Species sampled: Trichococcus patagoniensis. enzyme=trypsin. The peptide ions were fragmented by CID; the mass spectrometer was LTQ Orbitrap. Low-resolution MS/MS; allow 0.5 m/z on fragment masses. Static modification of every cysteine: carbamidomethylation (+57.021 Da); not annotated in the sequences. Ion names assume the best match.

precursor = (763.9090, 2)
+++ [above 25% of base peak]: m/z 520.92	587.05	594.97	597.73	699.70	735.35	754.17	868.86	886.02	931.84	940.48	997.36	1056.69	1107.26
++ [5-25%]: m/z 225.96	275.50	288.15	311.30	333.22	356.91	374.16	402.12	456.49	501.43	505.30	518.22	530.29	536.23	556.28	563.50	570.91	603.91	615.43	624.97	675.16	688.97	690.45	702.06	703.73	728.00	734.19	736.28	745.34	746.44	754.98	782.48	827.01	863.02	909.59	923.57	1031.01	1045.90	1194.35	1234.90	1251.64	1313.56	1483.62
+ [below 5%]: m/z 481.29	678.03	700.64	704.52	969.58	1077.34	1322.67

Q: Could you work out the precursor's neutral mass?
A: Applying (m/z − 1.00728) × 2 yields 1525.803 Da.

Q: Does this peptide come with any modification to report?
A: Modifications to report: none.

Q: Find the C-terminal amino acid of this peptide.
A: R, that is, arginine.

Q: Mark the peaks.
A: 288.15 -> y_2 | 530.29 -> y_4 | 587.05 -> y_5 | 1107.26 -> y_9 | 1194.35 -> y_10 | 597.73 -> y_10^2 | 1251.64 -> y_11 | 699.70 -> y_12^2 | 735.35 -> y_13^2 | 333.22 -> b_4 | 940.48 -> b_9 | 997.36 -> b_10 | 402.12 -> b_5-H2O

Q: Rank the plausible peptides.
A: {"GAFGSPFYIGELLR": "99%"}